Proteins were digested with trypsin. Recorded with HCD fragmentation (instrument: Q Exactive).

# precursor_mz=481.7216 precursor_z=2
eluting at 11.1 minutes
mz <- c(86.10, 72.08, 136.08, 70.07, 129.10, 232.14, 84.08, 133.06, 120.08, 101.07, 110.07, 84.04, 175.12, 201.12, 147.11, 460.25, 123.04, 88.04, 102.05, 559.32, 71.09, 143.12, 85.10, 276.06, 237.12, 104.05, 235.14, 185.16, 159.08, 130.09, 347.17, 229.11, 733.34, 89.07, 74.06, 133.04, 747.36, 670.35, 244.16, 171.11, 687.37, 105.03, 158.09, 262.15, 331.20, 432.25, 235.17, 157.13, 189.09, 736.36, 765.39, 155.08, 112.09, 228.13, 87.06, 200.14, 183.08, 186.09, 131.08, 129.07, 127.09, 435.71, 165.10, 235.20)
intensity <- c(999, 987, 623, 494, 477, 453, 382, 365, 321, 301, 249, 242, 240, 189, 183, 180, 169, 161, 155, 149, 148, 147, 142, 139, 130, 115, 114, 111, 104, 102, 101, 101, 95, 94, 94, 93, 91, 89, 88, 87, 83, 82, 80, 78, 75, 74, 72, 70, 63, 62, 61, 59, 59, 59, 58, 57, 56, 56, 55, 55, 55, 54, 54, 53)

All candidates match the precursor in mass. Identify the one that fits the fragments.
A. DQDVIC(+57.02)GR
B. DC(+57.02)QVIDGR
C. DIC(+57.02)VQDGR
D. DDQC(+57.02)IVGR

The peptide is DC(+57.02)QVIDGR (B).

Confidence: almost certain
Ion assignments:
  72.08 Imm-V
  84.04 Imm-Q-NH3
  86.10 Imm-L/I
  88.04 a1
  101.07 Imm-Q
  112.09 Imm-R-NH3
  133.04 Imm-C(cam)
  158.09 y1-NH3
  175.12 y1
  232.14 y2
  276.06 b2
  347.17 y3
  460.25 y4
  559.32 y5
  670.35 y6-NH3
  687.37 y6